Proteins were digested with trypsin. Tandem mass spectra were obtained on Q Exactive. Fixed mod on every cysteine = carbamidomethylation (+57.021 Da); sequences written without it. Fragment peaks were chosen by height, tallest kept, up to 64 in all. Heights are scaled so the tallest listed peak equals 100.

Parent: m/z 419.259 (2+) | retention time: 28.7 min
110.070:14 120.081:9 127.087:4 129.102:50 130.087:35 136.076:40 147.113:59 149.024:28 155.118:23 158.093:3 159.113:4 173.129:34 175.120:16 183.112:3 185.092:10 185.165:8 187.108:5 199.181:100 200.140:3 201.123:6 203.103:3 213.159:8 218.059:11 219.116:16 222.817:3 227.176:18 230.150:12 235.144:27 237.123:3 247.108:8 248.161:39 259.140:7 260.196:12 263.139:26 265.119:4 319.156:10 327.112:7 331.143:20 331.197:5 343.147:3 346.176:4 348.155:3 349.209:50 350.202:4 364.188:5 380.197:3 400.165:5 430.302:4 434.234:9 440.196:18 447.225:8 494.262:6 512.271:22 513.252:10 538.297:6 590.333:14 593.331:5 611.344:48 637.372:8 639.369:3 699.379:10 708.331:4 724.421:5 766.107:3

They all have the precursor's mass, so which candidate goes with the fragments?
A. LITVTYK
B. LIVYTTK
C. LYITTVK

LIVYTTK, labeled B. b and y ions matched: 4 for A, 7 for B and 2 for C.

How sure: 0.99
Ion assignments:
199.181 → a2
147.113 → y1
349.209 → y3
129.102 → y1-18
611.344 → y5
136.076 → immonium Y
248.161 → y2
130.087 → y1-17
235.144 → int VY-28
263.139 → int VY
512.271 → y4
227.176 → b2
230.150 → y2-18
185.092 → int TT-18
185.165 → int IV-28
247.108 → int YT-18
213.159 → int IV
494.262 → y4-18
364.188 → int VYT
593.331 → y5-18
724.421 → y6
331.197 → y3-18
265.119 → int YT
346.176 → int VYT-18
203.103 → int TT
237.123 → int YT-28